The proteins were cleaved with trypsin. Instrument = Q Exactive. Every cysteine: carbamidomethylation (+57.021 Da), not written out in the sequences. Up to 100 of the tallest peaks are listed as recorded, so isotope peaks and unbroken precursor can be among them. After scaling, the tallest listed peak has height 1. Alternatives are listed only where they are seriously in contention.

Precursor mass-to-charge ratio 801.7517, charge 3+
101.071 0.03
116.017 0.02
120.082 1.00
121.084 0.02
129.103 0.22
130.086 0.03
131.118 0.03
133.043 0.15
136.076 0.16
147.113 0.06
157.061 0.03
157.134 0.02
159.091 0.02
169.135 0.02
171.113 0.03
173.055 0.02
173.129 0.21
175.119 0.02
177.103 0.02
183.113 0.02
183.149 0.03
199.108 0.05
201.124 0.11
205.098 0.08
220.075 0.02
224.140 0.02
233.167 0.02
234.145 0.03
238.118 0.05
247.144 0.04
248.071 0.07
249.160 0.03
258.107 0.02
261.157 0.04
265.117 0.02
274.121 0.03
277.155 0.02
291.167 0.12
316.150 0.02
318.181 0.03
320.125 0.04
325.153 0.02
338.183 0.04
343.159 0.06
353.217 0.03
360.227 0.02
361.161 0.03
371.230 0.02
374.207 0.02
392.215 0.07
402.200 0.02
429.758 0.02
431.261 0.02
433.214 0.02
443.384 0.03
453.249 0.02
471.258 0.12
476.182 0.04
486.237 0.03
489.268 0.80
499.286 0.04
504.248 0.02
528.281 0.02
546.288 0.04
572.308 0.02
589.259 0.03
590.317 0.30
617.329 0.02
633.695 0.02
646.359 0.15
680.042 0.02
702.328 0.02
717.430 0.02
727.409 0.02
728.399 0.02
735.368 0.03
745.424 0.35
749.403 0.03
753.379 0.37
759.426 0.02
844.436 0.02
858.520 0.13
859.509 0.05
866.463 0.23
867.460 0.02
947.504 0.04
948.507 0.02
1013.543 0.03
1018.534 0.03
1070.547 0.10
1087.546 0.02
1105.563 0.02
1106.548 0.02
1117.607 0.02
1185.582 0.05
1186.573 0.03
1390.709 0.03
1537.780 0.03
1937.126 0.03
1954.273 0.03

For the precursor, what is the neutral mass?
2402.233 Da. Working: subtract the proton mass 1.00728 from the m/z, then multiply by 3.

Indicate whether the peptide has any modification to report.
Nope.

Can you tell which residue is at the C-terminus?
Lysine, i.e. K.

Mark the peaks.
[(101.071, "imm(Q)"), (120.082, "imm(F)"), (121.084, "imm(F) isotope"), (129.103, "y1-H2O"), (130.086, "y1-NH3"), (133.043, "imm(C(cam))"), (136.076, "imm(Y)"), (147.113, "y1"), (171.113, "internal-TP-CO"), (173.055, "internal-DG"), (173.129, "internal-SL-CO"), (177.103, "internal-GF-CO"), (183.113, "internal-SL-H2O"), (199.108, "internal-TP"), (201.124, "internal-SL"), (205.098, "internal-GF"), (220.075, "internal-CS-CO"), (234.145, "y2"), (247.144, "internal-FV"), (248.071, "internal-CS"), (249.160, "internal-LY-CO"), (258.107, "internal-EQ"), (265.117, "internal-YT"), (274.121, "internal-IC"), (277.155, "internal-LY"), (291.167, "y3"), (316.150, "internal-SLD"), (318.181, "internal-GFL"), (320.125, "internal-DGF"), (353.217, "b3-H2O"), (360.227, "internal-FVI"), (371.230, "b3"), (374.207, "y4-H2O"), (392.215, "y4"), (429.758, "b7++"), (471.258, "y5-H2O"), (476.182, "internal-CSLD"), (489.268, "y5"), (499.286, "b4"), (504.248, "internal-EQFV"), (572.308, "y6-H2O"), (590.317, "y6"), (646.359, "b5"), (717.430, "a6"), (727.409, "b6-H2O"), (728.399, "b6-NH3"), (735.368, "y7-H2O"), (745.424, "b6"), (753.379, "y7"), (858.520, "b7"), (866.463, "y8"), (867.460, "y8 isotope"), (1013.543, "y9"), (1018.534, "b8"), (1070.547, "y10"), (1087.546, "b9-H2O"), (1105.563, "b9"), (1185.582, "y11"), (1390.709, "b12"), (1537.780, "b13")]

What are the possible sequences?
KLEQFVICSLDGFLYTPTGSK (0.99)

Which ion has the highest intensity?
m/z 120.082, ion imm(F), the immonium ion of phenylalanine.

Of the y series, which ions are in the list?
y1, y2, y3, y4, y5, y6, y7, y8, y9, y10 and y11.

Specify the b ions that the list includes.
b3, b4, b5, b6, b7, b8, b9, b12 and b13.

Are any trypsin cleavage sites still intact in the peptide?
1; cleavage was missed after K1.